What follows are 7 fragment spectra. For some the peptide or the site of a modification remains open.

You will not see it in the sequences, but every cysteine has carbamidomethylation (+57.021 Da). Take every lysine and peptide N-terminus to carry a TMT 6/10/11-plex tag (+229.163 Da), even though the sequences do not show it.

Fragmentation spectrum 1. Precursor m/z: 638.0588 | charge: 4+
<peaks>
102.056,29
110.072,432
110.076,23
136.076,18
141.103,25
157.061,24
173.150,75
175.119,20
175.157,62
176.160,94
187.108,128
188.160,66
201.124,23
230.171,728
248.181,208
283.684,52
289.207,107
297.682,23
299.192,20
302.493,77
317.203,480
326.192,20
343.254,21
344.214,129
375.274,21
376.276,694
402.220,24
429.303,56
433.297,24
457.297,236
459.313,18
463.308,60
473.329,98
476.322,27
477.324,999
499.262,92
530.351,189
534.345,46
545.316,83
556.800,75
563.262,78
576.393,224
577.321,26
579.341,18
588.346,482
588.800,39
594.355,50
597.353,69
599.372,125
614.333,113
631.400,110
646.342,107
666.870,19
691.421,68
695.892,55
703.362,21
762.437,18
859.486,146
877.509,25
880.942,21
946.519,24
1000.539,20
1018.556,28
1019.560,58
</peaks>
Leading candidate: NIHGNALRTS[+79.9663]GS[+79.9663]SSSDVTK, probability 15%; else NIHGNALRTS[+79.9663]GSS[+79.9663]SSDVTK, probability 10%; else NIHGNALRTS[+79.9663]GSSSS[+79.9663]DVTK, probability 10%; else NIHGNALRTS[+79.9663]GSSS[+79.9663]SDVTK, probability 10%
Localization is not certain.
Labelled peaks, assuming the first:
376.276	y1
477.324	y2
576.393	y3
691.421	y4
344.214	b1
457.297	b2
594.355	b3
297.682	b3 2+
326.192	b4 2+
459.313	y2-H2O
666.870	b11-H3PO4 2+
429.303	a2
110.072	imm. H
230.171	intact tag

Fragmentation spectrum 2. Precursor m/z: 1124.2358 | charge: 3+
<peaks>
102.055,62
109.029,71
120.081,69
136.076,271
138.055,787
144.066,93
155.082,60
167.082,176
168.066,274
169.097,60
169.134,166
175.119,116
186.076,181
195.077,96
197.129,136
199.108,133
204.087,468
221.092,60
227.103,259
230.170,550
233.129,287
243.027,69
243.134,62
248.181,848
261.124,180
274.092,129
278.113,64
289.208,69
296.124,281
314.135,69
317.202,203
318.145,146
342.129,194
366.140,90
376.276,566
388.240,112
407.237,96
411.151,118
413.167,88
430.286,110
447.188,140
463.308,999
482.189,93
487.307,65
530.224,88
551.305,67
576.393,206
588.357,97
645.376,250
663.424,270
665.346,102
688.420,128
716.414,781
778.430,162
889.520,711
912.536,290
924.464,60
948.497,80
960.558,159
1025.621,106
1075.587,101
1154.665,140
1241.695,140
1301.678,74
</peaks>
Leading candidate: not identified

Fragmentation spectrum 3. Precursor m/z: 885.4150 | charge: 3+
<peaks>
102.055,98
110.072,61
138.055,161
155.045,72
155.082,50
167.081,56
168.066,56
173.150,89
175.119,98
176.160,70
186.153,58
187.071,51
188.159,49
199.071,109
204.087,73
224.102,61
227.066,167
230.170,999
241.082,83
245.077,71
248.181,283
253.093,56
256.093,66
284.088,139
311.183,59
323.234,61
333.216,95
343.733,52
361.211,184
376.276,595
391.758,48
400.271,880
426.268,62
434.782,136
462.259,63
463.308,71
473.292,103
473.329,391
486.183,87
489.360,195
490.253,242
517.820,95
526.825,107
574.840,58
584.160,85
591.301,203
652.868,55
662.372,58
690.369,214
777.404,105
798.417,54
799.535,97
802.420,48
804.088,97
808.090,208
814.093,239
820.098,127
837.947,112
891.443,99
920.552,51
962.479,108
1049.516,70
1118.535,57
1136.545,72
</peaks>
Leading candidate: METVSNASSSS[+79.9663]NPSS[+79.9663]PGRIK, probability 45%; else METVSNASSS[+79.9663]SNPSS[+79.9663]PGRIK, probability 20%; else METVSNASSSSNPS[+79.9663]S[+79.9663]PGRIK, probability 15%; else METVSNASS[+79.9663]SSNPSS[+79.9663]PGRIK, probability 10%
Localization is not certain.
Organism: Homo sapiens
Labelled peaks, assuming the first:
376.276	y1
489.360	y2
323.234	y3 2+
799.535	y5
400.271	y5 2+
361.211	b1
490.253	b2
591.301	b3
690.369	b4
777.404	b5
891.443	b6
962.479	b7
1049.516	b8
1136.545	b9
391.758	y5-NH3 2+
434.782	y6-H3PO4 2+
526.825	y8-H3PO4 2+
1118.535	b9-H2O
333.216	a1
462.259	a2
662.372	a4
155.082	internal PG
311.183	internal PGR
102.055	imm. E
230.170	intact tag

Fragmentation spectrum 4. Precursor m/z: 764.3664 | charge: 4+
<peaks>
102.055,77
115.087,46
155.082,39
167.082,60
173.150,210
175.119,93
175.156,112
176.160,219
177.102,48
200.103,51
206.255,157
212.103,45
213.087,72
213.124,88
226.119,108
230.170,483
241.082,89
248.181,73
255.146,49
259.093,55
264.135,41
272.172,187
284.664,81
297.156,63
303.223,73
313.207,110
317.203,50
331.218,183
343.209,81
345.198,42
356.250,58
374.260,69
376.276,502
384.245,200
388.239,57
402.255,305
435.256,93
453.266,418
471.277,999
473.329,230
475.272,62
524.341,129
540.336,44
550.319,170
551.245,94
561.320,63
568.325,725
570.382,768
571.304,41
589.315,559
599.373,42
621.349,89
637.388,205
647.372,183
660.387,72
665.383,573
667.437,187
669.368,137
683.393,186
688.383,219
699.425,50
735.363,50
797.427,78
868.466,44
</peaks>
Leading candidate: unidentified

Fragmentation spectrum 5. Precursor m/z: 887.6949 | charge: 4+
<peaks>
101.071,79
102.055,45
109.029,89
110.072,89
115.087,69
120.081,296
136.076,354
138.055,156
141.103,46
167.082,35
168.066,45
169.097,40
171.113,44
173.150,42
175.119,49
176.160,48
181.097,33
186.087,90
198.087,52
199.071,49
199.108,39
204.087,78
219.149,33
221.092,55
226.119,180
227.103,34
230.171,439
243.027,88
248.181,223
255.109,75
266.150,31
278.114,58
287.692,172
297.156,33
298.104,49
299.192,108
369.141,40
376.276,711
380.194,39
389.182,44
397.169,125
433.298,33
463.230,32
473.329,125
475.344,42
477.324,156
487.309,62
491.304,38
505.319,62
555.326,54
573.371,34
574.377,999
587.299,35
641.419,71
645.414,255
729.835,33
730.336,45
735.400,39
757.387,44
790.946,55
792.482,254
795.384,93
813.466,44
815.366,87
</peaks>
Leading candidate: unknown

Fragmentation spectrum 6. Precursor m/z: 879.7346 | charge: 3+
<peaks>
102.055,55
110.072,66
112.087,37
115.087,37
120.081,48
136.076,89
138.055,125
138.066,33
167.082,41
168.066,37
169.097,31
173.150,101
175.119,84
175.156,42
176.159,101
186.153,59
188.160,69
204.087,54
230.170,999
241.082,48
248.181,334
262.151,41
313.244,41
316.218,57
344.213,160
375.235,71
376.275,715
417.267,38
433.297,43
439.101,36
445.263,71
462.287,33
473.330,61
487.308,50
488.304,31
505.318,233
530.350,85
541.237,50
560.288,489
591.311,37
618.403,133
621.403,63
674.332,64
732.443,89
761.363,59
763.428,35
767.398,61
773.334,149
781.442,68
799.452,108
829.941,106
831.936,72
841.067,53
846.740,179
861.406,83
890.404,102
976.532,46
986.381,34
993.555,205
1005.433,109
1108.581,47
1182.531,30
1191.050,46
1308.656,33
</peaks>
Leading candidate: NTDNSEDS[+79.9663]RAEDNFNLEK with an M+1 precursor, probability 99%
Mods: phosphorylation on S8 | Organism: Homo sapiens | Stretches of unproven order: S8-R9, A10-E11, N13-F14
Labelled peaks:
376.275	y1
505.318	y2
618.403	y3
732.443	y4
993.555	y6
1108.581	y7
1308.656	y9
344.213	b1
445.263	b2
560.288	b3
674.332	b4
761.363	b5
890.404	b6
1005.433	b7
487.308	y2-H2O
976.532	y6-NH3
767.398	y11-H3PO4 2+
773.334	b12-H3PO4 2+
316.218	a1
417.267	a2
846.740	prec-H3PO4 3+
102.055	imm. E
112.087	imm. R-NH3
120.081	imm. F
230.170	intact tag
488.304	y2-H2O M+1

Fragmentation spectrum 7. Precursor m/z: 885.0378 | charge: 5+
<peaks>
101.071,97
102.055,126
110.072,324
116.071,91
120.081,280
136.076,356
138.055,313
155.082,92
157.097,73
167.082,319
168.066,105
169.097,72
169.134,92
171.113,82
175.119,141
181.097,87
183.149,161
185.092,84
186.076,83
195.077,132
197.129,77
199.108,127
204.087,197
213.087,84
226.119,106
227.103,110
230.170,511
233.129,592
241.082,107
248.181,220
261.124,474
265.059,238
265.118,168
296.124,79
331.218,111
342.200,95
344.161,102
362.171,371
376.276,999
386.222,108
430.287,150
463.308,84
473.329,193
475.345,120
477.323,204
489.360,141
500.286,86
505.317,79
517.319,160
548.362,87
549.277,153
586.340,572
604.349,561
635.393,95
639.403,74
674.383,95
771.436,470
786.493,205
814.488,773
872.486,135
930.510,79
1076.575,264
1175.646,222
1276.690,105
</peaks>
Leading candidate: unidentified

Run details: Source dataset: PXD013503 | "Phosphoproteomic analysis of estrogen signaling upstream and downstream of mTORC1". Biological source: Homo sapiens. For these measurements the instrument was Q Exactive.